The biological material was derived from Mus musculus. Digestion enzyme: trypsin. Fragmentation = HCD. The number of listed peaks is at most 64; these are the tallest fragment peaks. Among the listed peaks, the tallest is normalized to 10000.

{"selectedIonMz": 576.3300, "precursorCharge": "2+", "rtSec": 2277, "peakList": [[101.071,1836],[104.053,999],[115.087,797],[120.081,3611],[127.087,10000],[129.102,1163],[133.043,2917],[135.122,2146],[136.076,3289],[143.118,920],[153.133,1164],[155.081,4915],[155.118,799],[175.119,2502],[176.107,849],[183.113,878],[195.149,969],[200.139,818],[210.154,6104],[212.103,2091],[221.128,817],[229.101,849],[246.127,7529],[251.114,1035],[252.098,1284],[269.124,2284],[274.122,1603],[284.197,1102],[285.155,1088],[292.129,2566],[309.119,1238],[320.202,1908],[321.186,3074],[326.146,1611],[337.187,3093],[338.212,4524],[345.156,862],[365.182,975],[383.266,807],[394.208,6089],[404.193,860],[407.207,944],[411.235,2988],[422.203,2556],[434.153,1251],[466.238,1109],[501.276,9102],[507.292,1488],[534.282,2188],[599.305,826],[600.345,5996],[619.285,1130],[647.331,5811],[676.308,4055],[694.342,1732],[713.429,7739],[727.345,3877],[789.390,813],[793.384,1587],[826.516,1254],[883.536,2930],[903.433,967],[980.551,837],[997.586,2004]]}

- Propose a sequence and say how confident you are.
  GPNGLLVYQGK[Label:13C(6)] (confidence 99%)

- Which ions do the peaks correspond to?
  101.071 immonium Q
127.087 a2
135.122 y1-H2O
136.076 immonium Y
153.133 y1
155.081 b2
210.154 y2
212.103 internal-PN
251.114 b3-H2O
252.098 b3-NH3
269.124 b3
284.197 internal-GLL
285.155 internal-NGL
292.129 internal-YQ
309.119 b4-NH3
320.202 y3-H2O
321.186 y3-NH3
326.146 b4
338.212 y3
383.266 internal-GLLV
422.203 b5-NH3
501.276 y4
600.345 y5
713.429 y6
826.516 y7
883.536 y8
980.551 y9-NH3
997.586 y9

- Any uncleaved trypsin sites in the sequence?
  It has none.

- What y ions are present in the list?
  y1, y2, y3, y4, y5, y6, y7, y8 and y9.

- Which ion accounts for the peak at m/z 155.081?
  The peak at m/z 155.081 comes from b2, that is, the first 2 residues (GP), charge 1+.

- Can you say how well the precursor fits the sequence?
  Calculated m/z: 576.3294; error: +1.1 ppm.